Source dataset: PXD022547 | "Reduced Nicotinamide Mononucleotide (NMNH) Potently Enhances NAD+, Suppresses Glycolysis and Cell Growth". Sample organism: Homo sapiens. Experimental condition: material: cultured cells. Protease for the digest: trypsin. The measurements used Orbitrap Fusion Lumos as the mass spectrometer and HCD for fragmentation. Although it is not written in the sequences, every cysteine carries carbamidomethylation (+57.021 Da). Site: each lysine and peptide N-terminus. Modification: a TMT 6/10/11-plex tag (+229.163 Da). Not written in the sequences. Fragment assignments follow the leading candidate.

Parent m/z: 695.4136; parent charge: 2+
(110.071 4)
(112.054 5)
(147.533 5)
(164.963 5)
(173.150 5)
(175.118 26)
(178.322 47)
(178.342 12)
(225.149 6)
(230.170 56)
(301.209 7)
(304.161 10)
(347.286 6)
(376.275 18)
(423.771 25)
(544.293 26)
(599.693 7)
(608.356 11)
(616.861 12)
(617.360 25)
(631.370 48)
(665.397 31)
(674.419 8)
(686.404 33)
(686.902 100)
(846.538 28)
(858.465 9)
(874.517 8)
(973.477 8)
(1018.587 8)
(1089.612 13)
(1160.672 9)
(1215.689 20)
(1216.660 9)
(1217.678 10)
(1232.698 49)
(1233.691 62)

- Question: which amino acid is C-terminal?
  R, that is, arginine.

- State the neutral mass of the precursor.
  Take the m/z, subtract 1.00728, multiply what remains by 2, and you get 1388.813 Da.

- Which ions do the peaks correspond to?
  y1: 175.118
y5: 846.538
y5(2+): 423.771
y7: 1018.587
y8: 1089.612
b1: 301.209
b4: 544.293
b7: 858.465
b8: 1215.689
b8(2+): 608.356
precursor-H2O(2+): 686.404
precursor-NH3(2+): 686.902
tag ion: 230.170

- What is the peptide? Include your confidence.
  - AAGDSNLKR, probability 0.95

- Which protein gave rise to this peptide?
  Aldehyde dehydrogenase X, mitochondrial (ALDH1B1, P30837), residues 273 to 281.

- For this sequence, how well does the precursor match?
  The calculated m/z is 695.4144, so the error is -1.1 ppm.

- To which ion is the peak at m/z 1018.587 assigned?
  Ion y7 is the peak at m/z 1018.587: the last 7 residues (GDSNLKR), charge 1+.

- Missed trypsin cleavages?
  1 missed: after K8.